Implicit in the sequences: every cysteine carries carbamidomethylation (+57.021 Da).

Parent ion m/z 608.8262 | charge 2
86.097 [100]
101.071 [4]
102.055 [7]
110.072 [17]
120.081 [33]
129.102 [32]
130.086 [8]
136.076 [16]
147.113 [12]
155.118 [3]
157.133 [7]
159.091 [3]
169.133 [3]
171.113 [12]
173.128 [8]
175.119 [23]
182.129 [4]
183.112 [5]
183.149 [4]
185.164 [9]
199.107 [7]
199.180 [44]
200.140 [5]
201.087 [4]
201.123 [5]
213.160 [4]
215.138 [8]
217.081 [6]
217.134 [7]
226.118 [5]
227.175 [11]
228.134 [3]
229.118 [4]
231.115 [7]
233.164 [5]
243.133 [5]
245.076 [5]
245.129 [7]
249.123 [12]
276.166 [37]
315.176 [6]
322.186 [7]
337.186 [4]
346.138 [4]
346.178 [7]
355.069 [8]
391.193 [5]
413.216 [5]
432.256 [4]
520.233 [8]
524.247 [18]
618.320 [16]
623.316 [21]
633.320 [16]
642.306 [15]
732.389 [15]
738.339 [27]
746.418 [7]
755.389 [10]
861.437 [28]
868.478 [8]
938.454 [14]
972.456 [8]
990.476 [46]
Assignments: 86.097 = imm. L/I | 102.055 = imm. E | 175.119 = y1 | 185.164 = int. VI-CO | 199.180 = a2 | 201.123 = int. EV-CO | 213.160 = int. VI | 215.138 = int. IE-CO | 217.081 = int. DT | 227.175 = b2 | 229.118 = int. EV | 243.133 = int. IE | 245.076 = int. ED | 276.166 = y2 | 391.193 = y3 | 520.233 = y4 | 633.320 = y5 | 732.389 = y6 | 861.437 = y7 | 972.456 = y8-H2O | 990.476 = y8
Assignment: LIEEVIEDTR (confidence 0.99)
Mods: none | Theoretical neutral mass: 1215.6347 Da | Precursor error: +2.6 ppm | Intensity explained: 49% | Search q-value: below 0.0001 | Measured neutral mass: 1215.638 Da | Residues whose order the peaks leave open: none
Likely co-fragmented peptide: TPFLLSGTSYK, 2+, precursor 607.33. Ions: 147.113 = y1 | 199.107 = b2 | 346.178 = b3 | 642.306 = y6 | 755.389 = y7 | 868.478 = y8

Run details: In terms of species, the sample is from Ovis aries. Primary lymphatic muscle cells (passages 5-7) lysed in 8 M urea/2% SDS/ammonium bicarbonate, sonicated, reduced, alkylated, trypsin digested; label-free LC-MS/MS on Q Exactive Plus (spectral counting and MS1 area). Conditions of this sample: material: primary lymphatic muscle cells (cultured); medium: DMEM high glucose with 10% fetal bovine serum; pooling: cells pooled from three sheep by leg of origin. enzyme=trypsin.